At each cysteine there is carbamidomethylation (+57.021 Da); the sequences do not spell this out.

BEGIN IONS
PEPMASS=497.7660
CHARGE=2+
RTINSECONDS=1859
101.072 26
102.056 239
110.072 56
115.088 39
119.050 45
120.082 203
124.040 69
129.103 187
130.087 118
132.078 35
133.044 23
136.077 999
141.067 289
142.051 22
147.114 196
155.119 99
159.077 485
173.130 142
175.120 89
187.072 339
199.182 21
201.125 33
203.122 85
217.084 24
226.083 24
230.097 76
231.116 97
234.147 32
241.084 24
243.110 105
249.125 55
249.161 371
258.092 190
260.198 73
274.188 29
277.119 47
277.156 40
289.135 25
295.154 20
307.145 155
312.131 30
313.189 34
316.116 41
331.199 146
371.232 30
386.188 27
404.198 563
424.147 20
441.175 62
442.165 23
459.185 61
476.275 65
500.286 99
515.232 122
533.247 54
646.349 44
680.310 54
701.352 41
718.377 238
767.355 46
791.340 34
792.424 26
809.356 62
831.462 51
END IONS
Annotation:
147.114 y1
260.198 y2
476.275 y4
718.377 y6
831.462 y7
277.156 b2
129.103 y1-H2O
130.087 y1-NH3
371.232 y3-H2O
701.352 y6-NH3
249.161 a2
459.185 int NQSE
101.072 immonium Q
102.056 immonium E
136.077 immonium Y
Best hit: YINQSEIK (prob. 99%)
Precursor mass error: +4.4 ppm
Explained intensity: 38%
Taxon: Candida albicans
Precursor neutral mass: 993.517 Da
Likely co-fragmented peptide: GEEFEPCK (2+), giving b2 187.072, y2 307.145, b3 316.116, y3 404.198, y5 680.310, y6 809.356

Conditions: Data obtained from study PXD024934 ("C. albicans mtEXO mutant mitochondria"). The sample material stems from Candida albicans. The sample: material: isolated mitochondria; extract: FASP trypsin digest. Proteins were cut into peptides with trypsin. How were the spectra acquired? On LTQ Orbitrap Elite, using HCD.